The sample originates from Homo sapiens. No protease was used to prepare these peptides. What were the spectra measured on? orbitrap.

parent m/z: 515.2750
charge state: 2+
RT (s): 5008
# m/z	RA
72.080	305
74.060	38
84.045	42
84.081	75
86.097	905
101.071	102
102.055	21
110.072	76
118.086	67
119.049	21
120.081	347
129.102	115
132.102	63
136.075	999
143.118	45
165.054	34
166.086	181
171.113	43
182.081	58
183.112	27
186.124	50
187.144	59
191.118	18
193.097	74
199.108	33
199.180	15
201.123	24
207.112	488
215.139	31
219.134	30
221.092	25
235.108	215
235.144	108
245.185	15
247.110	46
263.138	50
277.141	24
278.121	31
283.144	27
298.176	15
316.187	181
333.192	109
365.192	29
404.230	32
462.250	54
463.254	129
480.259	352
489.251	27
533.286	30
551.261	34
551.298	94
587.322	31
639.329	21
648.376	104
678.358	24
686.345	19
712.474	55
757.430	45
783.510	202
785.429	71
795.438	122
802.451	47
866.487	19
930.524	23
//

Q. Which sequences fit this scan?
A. YAFGKFPTV
Posterior probability: 99%

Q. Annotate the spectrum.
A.
118.086  y1
219.134  y2
316.187  y3
463.254  y4
648.376  y6
795.438  y7
866.487  y8
235.108  b2
201.123  y2-H2O
298.176  y3-H2O
207.112  a2
171.113  PT-CO internal
186.124  GK internal
199.108  PT internal
333.192  FGK internal
404.230  AFGK internal
480.259  FGKF internal
72.080  immonium V
74.060  immonium T
84.081  immonium K-NH3
120.081  immonium F
136.075  immonium Y

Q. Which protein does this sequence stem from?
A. Sterol O-acyltransferase 1 (SOAT1, P35610), residues 176 to 184.

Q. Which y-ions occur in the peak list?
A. y1, y2, y3, y4, y6, y7 and y8.

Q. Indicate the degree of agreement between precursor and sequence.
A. +2.3 ppm, based on a calculated m/z of 515.2738.